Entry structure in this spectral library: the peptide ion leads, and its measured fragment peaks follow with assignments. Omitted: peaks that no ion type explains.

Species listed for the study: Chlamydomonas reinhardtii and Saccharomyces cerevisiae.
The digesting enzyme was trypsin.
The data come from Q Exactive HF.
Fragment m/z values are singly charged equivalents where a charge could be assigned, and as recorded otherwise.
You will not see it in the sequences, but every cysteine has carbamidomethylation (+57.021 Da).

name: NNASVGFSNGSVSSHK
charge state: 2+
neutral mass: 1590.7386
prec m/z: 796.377
mass/charge,I,Annotation
110.071,7,immonium H
129.102,39,y1-H2O
130.086,14,y1-NH3
147.113,28,y1
212.067,17,b2-NH3
229.093,70,b2
283.102,14,b3-NH3
284.170,8,y2
300.130,48,b3
369.152,28,b4-H2O
387.160,13,b4
458.230,17,y4
701.348,7,y7
739.347,30,y15++
815.393,11,y8
902.433,28,y9
1049.483,20,y10
1088.504,7,y11-H2O
1106.524,100,y11
1205.576,17,y12
1292.628,27,y13
Conf.: confident

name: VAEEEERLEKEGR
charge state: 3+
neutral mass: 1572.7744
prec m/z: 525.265
mass/charge,I,Annotation
143.118,25,a2
158.093,4,y1-NH3
171.113,17,b2
175.120,17,y1
232.141,14,y2
508.781,5,y8++
1145.594,13,y9
1274.636,26,y10
1385.665,17,y11-H2O
1403.676,88,y11
1474.712,100,y12
Conf.: confident